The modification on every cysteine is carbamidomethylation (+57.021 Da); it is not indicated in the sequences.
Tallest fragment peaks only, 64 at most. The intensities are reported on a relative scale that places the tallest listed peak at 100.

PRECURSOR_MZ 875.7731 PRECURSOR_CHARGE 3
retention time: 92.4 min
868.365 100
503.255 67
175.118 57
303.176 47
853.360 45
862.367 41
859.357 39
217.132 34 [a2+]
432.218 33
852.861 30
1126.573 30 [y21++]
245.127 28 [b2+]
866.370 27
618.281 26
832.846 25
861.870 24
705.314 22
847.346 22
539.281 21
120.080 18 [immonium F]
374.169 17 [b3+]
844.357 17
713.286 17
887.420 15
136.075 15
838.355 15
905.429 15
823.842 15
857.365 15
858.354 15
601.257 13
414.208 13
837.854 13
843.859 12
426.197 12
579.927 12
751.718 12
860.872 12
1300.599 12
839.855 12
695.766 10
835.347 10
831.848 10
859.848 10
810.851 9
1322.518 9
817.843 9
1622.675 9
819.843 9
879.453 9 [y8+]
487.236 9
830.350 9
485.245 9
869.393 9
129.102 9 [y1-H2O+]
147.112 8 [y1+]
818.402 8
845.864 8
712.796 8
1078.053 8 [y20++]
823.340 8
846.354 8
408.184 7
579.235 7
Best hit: PFEPPDAPDKPIVEDVTSNSMLVK
Confidence in the match: weak
Could also be: nothing close

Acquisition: Taxon: Mus musculus. Conditions of this sample: strain: C57BL/6J; material: quadriceps muscle; extract: multiplexed kinase inhibitor bead enrichment. The sample was digested using trypsin. Measured on Q Exactive HF (HCD).